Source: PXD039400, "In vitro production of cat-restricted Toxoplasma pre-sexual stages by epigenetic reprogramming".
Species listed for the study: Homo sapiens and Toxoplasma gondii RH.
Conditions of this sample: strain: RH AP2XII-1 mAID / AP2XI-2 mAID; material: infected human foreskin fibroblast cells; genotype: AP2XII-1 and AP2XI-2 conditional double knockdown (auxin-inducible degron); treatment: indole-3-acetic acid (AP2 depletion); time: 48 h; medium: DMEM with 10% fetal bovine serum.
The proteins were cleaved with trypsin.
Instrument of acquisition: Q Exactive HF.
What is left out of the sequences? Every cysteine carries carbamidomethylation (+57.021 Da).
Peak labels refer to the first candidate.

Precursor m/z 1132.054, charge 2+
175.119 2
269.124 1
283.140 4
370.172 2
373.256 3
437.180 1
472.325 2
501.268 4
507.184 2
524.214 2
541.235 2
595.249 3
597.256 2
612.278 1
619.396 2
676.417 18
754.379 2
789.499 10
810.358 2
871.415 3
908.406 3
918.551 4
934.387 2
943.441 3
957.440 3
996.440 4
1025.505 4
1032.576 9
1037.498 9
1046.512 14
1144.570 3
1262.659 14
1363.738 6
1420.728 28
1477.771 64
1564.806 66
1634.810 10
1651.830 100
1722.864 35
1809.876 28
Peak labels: 175.119: y1, 373.256: y3, 472.325: y4, 619.396: y5, 676.417: y6, 789.499: y7, 918.551: y8, 1032.576: y9, 1262.659: y11, 1363.738: y12, 1420.728: y13, 1477.771: y14, 1564.806: y15, 1651.830: y16, 1722.864: y17, 1809.876: y18, 1046.512: y21 2+, 269.124: b3, 541.235: b6, 612.278: b7, 1634.810: y16-NH3, 1037.498: y21-H2O 2+, 437.180: b5-NH3, 524.214: b6-NH3, 595.249: b7-NH3, 283.140: int(NPA), 370.172: int(PANS)
Best hit: GNPANSASSGGTETNEIGFVVVR
Chance of being right: 99%
Could also be: none found
Theoretical neutral mass: 2262.0877 Da
Share of listed intensity explained: 93%
Bond coverage: 18 of 22
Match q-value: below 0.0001
Species: Toxoplasma gondii
Order taken from the database: G1-N2, A4-N5, E13-T14